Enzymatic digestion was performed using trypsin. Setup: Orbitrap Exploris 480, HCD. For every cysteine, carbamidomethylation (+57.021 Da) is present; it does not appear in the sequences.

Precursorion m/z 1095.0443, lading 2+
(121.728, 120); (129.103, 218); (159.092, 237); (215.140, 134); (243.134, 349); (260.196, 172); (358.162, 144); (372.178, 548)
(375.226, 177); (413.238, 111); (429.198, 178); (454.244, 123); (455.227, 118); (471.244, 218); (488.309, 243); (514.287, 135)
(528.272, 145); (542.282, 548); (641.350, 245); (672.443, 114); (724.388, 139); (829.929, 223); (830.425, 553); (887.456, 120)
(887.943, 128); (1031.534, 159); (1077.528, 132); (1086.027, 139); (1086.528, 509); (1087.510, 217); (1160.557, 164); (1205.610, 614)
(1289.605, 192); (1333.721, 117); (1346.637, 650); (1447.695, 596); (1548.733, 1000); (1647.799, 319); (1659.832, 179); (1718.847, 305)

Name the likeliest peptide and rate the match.
LEEVAVTTGEEDEDAILDLK - 99%

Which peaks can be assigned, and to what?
{"129.10": "y1-H2O", "215.14": "a2", "243.13": "b2", "260.20": "y2", "358.16": "int(EEV)", "372.18": "b3", "375.23": "y3", "413.24": "int(DAIL)", "429.20": "int(EEVA)", "471.24": "b4", "488.31": "y4", "514.29": "a5", "542.28": "b5", "641.35": "b6", "724.39": "b7-H2O", "1031.53": "y9", "1086.03": "precursor-H2O^2+", "1086.53": "precursor-NH3^2+", "1160.56": "y10", "1289.61": "y11", "1346.64": "y12", "1447.70": "y13", "1548.73": "y14", "1647.80": "y15", "1718.85": "y16"}

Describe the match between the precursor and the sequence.
The expected m/z is 1095.0390, making the error +4.8 ppm.

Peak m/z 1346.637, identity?
The ion y12 accounts for m/z 1346.637: the last 12 residues (GEEDEDAILDLK), charge 1+.

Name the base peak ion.
You are looking at y14 at m/z 1548.733, which corresponds to the last 14 residues (TTGEEDEDAILDLK), charge 1+.